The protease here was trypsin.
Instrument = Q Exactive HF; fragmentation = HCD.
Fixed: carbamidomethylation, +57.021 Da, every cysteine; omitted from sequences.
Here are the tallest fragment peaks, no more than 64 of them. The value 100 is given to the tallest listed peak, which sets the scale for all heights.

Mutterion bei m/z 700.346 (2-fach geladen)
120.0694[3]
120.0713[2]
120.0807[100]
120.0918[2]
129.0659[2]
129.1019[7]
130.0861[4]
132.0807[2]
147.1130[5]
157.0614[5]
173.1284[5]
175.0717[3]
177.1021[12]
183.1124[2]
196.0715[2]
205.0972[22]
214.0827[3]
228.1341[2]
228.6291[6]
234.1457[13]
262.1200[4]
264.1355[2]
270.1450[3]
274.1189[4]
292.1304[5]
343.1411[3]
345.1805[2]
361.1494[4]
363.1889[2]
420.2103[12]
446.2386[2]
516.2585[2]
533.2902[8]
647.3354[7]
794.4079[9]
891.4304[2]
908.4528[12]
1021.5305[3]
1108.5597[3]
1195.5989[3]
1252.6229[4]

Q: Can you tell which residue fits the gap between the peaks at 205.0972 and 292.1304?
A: Difference 87.0332, in line with serine (S) (residue mass 87.0320).

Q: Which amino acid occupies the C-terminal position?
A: It is lysine (K).

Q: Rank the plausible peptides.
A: FGSSLNFNLGESK, very high

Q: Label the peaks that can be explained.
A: 120.0807 (imm F), 205.0972 (b2), 234.1457 (y2), 420.2103 (y4), 177.1021 (a2), 908.4528 (y8), 794.4079 (y7), 533.2902 (y5), 647.3354 (y6), 129.1019 (y1-H2O), 292.1304 (b3), 147.1130 (y1), 157.0614 (int SS-H2O), 274.1189 (b3-H2O), 262.1200 (int NF), 361.1494 (b4-H2O), 1252.6229 (y12), 130.0861 (y1-NH3), 1021.5305 (y9), 1108.5597 (y10), 1195.5989 (y11), 175.0717 (int SS), 345.1805 (y3-H2O), 228.1341 (int LN), 891.4304 (y8-NH3), 363.1889 (y3), 264.1355 (a3)

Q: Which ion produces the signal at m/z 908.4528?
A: At m/z 908.4528 the ion is y8, which denotes the last 8 residues (NFNLGESK), charge 1+.

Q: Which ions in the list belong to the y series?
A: y1, y2, y3, y4, y5, y6, y7, y8, y9, y10, y11 and y12.

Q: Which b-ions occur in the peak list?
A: b2 and b3.

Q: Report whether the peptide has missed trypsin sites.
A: No.